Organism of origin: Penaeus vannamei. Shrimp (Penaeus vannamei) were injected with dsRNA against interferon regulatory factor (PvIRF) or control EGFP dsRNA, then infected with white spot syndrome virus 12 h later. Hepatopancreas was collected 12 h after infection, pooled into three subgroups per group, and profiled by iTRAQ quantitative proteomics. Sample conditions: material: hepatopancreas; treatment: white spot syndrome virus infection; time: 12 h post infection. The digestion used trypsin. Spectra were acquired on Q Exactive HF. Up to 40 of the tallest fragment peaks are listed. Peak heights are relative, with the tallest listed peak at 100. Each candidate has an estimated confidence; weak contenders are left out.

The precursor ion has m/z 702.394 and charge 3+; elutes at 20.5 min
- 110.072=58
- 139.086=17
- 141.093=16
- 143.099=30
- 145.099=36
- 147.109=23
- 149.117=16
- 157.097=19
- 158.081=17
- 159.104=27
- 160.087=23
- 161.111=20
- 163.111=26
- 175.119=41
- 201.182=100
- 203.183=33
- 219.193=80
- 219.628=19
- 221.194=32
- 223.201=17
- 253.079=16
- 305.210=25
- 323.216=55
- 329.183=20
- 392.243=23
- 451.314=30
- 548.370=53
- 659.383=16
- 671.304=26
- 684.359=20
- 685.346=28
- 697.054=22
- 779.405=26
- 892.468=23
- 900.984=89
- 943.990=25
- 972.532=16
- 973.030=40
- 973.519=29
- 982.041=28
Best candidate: [+304.2054]-SLYEQQRPNHPK[+304.2054]
Estimated probability: 90%
Modifications: an iTRAQ 8-plex tag on the N-terminus and an iTRAQ 8-plex tag on K12; Molecular formula: C79[13C]14H149N27[15N]2O26; Explained intensity: 17%; Order not fixed by the main ion series: L2-H10
Identified fragments:
- 110.072: imm H
- 305.210: intact tag
- 392.243: b(1)
- 451.314: y(1)
- 548.370: y(2)
- 779.405: b(10) 2+